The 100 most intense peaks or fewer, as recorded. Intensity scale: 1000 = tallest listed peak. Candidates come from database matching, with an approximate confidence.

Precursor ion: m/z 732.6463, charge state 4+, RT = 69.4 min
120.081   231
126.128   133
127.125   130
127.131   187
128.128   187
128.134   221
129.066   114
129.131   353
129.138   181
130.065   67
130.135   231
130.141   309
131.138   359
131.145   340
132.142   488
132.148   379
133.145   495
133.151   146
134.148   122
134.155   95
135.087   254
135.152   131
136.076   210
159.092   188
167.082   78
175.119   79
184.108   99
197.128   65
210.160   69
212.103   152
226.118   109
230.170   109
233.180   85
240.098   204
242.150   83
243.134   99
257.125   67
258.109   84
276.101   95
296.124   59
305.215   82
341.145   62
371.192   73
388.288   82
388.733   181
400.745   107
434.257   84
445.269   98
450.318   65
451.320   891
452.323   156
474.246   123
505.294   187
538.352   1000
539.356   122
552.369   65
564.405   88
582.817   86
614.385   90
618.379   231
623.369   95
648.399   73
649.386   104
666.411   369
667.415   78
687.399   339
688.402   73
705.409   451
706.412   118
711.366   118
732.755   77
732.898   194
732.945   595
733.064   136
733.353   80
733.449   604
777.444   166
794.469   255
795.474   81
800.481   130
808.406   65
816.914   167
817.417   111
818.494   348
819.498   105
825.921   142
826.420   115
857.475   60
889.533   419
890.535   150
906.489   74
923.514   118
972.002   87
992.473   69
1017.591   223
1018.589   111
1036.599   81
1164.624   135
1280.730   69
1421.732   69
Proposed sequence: [+304.2071]-EALSLAQM[+15.9949]QEQTLQLEQQSK[+304.2071]
Estimated probability: 0.99
Modifications: a TMTpro tag on the N-terminus, oxidation on M8 and a TMTpro tag on K20 | Chemical formula: C112[13C]14H213N29[15N]4O43S | Calculated monoisotopic mass: 2926.5567 Da | Error: -0.2 ppm | Matched intensity: 68% | Protein's organism: Mus musculus | Precursor neutral mass: 2926.556 Da
Assigned peaks:
reporter	126.128
reporter	127.125
reporter	127.131
reporter	128.128
reporter	128.134
reporter	129.131
reporter	129.138
reporter	130.135
reporter	130.141
reporter	131.138
reporter	131.145
reporter	132.142
reporter	132.148
reporter	133.145
reporter	133.151
reporter	134.148
reporter	134.155
reporter	135.152
int(QE-H2O)	240.098
int(LQ)	242.150
int(LE)	243.134
int(QQ)	257.125
int(QE)	258.109
int(QM[+15.9949])	276.101
whole tag	305.215
int(QLE)	371.192
y4-H2O 2+	388.733
b1	434.257
y1	451.320
y1 13C	452.323
b2	505.294
y2	538.352
y2 13C	539.356
b3	618.379
y3-H2O	648.399
y3-NH3	649.386
y3	666.411
y3 13C	667.415
b4-H2O	687.399
b4-H2O 13C	688.402
b4	705.409
b4 13C	706.412
y4-NH3	777.444
y4	794.469
y4 13C	795.474
b5-H2O	800.481
b5	818.494
b5 13C	819.498
b6	889.533
b6 13C	890.535
y5-NH3	906.489
y5	923.514
b7	1017.591
b7 13C	1018.589
y6	1036.599
b8	1164.624
b10	1421.732

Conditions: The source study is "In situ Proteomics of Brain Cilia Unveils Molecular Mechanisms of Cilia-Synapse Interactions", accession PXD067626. The sample comes from Mus musculus. Conditions of this sample: extract: streptavidin-enriched biotinylated proteins; fraction: fraction 5. The protease here was trypsin. Acquired with HCD fragmentation.